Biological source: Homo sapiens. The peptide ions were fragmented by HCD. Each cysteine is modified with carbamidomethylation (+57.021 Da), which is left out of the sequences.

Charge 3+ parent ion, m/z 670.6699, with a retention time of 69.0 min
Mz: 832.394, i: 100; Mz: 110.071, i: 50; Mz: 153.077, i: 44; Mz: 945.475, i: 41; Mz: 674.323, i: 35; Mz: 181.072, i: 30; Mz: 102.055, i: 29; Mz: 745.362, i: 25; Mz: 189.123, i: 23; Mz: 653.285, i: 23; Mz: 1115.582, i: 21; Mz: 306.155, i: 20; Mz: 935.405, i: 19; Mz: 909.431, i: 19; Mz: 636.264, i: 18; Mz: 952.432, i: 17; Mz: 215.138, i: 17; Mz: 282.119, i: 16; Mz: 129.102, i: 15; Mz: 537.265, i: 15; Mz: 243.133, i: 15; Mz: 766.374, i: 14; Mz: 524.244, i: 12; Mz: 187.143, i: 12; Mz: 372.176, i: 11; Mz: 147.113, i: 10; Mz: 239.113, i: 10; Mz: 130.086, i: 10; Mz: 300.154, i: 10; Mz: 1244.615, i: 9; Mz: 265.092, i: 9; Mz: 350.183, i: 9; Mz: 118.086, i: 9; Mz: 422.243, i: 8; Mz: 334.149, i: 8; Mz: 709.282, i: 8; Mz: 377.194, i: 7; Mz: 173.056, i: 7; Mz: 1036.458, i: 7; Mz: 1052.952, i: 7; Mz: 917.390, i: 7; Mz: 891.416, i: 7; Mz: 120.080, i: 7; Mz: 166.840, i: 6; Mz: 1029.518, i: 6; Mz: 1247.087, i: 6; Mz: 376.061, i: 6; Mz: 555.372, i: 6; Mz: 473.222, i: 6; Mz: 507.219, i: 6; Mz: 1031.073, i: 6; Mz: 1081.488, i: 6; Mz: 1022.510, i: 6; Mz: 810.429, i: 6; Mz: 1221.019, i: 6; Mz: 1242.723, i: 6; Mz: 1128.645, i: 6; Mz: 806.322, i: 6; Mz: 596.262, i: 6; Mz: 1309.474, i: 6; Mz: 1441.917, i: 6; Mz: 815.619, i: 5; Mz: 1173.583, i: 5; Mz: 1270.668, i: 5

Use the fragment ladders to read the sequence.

Precursor at m/z 670.6699 and 3+, hence neutral mass 2008.988 Da.

y ions: C-terminus first, starting mass water plus a proton (19.018):
y1 147.113: +128.095 = K
y3 422.243: +275.130 = a mass that would fit F + Q, or K + M(+15.99)
y4 537.265: +115.022 = D
y5 674.323: +137.058 = H
y6 745.362: +71.039 = A
y7 832.394: +87.032 = S
y8 945.475: +113.081 = L/I
y10 1115.582: +170.107 = a mass that would fit A + V, or G + L/I
y11 1244.615: +129.033 = E
From the last y ion to the intact peptide (MH+): 765.38 = an unassigned stretch

b series (read from the N-terminus; start 1.007, a proton):
b1 181.072: +180.065 = H with the terminal +43.01
b2 282.119: +101.047 = T
b4 524.244: +242.125 = a mass that would fit E + L/I, or K + N
b5 653.285: +129.041 = E
b6 766.374: +113.089 = L/I
b8 952.432: +186.058 = a mass that would fit A + D, or E + G

b 952.432 plus y 1115.582 differs from the neutral mass plus two protons by 57.01 = G
b 952.432 plus y 945.475 differs from the neutral mass plus two protons by 113.10 = L/I

So far the sequence reads (+43.01)-HT[gap 242.125]ELEGLLSAHD[gap 275.130]K, with masses in place of the unread parts. L = Leu or Ile.

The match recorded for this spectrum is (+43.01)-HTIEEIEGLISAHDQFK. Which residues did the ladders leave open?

The gap of 242.125 is IE, calculated 242.127.
The gap of 275.130 is QF, calculated 275.127.
The peptide's calculated mass is 2008.985 Da.

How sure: 0.99
Annotated peaks: {"E immonium": 102.055, "H immonium": 110.071, "F immonium": 120.080, "y1-H2O": 129.102, "y1-NH3": 130.086, "y1": 147.113, "a1": 153.077, "b1": 181.072, "internal TI-CO": 187.143, "internal TI": 215.138, "internal IE": 243.133, "b2": 282.119, "internal IEG": 300.154, "internal IEE": 372.176, "b3-H2O": 377.194, "y3": 422.243, "internal TIEE": 473.222, "b4": 524.244, "y4": 537.265, "b5": 653.285, "y5": 674.323, "y6": 745.362, "b6": 766.374, "y7": 832.394, "y8": 945.475, "b8": 952.432, "y10": 1115.582, "y11": 1244.615}